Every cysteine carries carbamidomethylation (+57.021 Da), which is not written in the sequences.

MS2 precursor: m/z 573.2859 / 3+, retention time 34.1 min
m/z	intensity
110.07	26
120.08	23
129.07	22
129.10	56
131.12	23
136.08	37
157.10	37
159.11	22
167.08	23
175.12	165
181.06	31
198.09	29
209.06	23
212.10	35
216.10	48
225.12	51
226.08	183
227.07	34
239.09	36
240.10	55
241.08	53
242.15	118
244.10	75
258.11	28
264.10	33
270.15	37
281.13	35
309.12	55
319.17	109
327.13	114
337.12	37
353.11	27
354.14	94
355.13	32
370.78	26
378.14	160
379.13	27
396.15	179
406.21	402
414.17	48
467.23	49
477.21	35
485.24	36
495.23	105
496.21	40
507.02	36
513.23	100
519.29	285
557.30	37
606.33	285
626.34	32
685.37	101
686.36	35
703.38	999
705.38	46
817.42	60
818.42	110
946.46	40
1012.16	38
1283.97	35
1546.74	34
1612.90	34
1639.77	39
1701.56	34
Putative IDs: {"ENTSVLQQ[+0.9840]NPSLSGSR": "65%", "ENTSVLQQN[+0.9840]PSLSGSR": "25%", "ENTSVLQ[+0.9840]QNPSLSGSR": "10%"}
Protein: Transcription initiation factor TFIID subunit 8 (TAF8, Q7Z7C8); Taxon: Homo sapiens; Precursor neutral mass: 1716.836 Da
Annotation (top candidate):
y1	175.12
int. NP	212.10
a2	216.10
b2-H2O	226.08
b2-NH3	227.07
int. LQ	242.15
b2	244.10
int. QQ[+0.9840]	258.11
y3	319.17
b3-H2O	327.13
y4	406.21
b4-H2O	414.17
int. LQQ[+0.9840]N	485.24
b5-H2O	513.23
y5	519.29
y6	606.33
y7-H2O	685.37
y7-NH3	686.36
y7	703.38
y8	817.42
y9	946.46

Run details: The sample derives from Homo sapiens. Digestion protease: trypsin. Fragmentation used: HCD.